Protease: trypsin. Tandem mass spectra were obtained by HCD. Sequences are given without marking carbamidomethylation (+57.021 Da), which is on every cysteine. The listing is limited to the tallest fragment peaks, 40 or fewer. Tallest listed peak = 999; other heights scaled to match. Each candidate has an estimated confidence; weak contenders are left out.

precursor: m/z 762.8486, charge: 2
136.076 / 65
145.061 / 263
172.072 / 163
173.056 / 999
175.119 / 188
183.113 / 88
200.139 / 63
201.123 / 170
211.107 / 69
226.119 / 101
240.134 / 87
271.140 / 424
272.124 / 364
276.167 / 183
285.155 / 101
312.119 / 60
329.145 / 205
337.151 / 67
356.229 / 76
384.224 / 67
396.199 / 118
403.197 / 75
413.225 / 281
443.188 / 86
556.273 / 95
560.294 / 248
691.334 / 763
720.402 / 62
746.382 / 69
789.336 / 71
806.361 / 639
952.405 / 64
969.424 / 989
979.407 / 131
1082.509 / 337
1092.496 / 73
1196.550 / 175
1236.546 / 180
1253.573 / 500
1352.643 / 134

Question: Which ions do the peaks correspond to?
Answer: 136.08 (immonium Y); 145.06 (a1); 172.07 (GN internal); 173.06 (b1); 175.12 (y1); 271.14 (VGN internal); 272.12 (b2); 276.17 (y2); 285.16 (GNL internal); 329.15 (b3); 384.22 (VGNL internal); 396.20 (y3-NH3); 413.23 (y3); 443.19 (b4); 556.27 (b5); 560.29 (y4); 691.33 (y5); 789.34 (y6-NH3); 806.36 (y6); 952.41 (y7-NH3); 969.42 (y7); 1082.51 (y8); 1196.55 (y9); 1236.55 (y10-NH3); 1253.57 (y10); 1352.64 (y11)

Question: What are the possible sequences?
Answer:
1. (+43.01)-EVGNLYDMFHTR	99%

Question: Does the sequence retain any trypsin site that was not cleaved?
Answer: Missed sites: 0.

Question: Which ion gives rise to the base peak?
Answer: Identity of m/z 173.056: b1 - the first residue (E), charge 1+.

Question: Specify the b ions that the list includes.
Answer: b1, b2, b3, b4 and b5.

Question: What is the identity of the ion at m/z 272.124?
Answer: The signal at m/z 272.124 is annotated b2: the first 2 residues (EV), charge 1+.